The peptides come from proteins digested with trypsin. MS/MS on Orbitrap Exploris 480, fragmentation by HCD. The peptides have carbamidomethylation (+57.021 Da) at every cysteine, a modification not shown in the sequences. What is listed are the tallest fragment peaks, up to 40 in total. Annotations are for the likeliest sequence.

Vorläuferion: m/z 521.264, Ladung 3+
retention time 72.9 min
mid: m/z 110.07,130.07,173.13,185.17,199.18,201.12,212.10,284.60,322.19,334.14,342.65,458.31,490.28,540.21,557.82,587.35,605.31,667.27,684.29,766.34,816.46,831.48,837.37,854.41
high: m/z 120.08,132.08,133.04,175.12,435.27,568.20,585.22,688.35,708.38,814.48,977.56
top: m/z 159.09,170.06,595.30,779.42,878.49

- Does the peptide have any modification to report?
  No, none.

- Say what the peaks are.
  y1+ +R 175.12
y2+ +F 322.19
y3+ +L 435.27
y4+ +C 595.30
y5+ +L 708.38
y6+ +A 779.42
y7+ +V 878.49
y8+ +V 977.56
y9++ +H 557.82
y11++ +CT 688.35
b4+ 585.22
b5+ +V 684.29
b5++ 342.65
b7+ +VA 854.41
Imm-H 110.07
Imm-F 120.08
Imm-C(cam) 133.04
Imm-W 159.09

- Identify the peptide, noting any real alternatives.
    WCTHVVALCLFR (high, 99%)

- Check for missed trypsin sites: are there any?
  There are none.

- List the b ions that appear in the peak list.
  b4, b5 and b7.